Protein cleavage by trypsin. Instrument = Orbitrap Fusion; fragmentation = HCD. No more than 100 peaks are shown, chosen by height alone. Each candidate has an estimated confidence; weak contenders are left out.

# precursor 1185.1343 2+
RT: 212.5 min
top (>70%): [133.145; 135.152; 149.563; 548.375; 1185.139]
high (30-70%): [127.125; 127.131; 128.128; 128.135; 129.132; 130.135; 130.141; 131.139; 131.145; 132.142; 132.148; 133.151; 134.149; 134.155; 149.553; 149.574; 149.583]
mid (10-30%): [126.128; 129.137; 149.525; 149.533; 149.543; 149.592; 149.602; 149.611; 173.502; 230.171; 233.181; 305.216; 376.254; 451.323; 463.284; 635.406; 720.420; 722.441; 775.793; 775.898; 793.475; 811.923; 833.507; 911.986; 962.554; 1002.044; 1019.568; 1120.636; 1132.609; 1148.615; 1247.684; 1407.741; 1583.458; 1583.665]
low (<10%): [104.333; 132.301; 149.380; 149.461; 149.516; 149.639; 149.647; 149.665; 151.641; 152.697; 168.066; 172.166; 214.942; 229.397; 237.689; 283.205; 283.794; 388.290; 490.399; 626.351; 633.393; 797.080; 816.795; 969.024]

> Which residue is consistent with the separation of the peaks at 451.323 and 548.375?
The separation is 97.052, consistent with proline (P) at residue mass 97.053.

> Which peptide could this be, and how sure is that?
(+304.21)-ASLGSLEGEVEAEASSPK(+304.21) - firm

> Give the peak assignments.
548.375: y2, 135.152: reporter ion, 133.145: reporter ion, 1185.139: precursor++, 130.141: reporter ion, 133.151: reporter ion, 131.139: reporter ion, 128.128: reporter ion, 131.145: reporter ion, 132.142: reporter ion, 129.132: reporter ion, 128.135: reporter ion, 127.131: reporter ion, 134.149: reporter ion, 134.155: reporter ion, 130.135: reporter ion, 132.148: reporter ion, 127.125: reporter ion, 1148.615: b9, 451.323: y1, 305.216: tag ion, 126.128: reporter ion, 635.406: y3, 793.475: y5, 962.554: b7, 720.420: b5, 463.284: b2, 129.137: reporter ion, 1019.568: b8, 722.441: y4, 376.254: b1, 833.507: b6, 1247.684: b10, 1407.741: y11, 633.393: b4

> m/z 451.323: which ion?
Ion y1 is the peak at m/z 451.323: the last residue (K), charge 1+.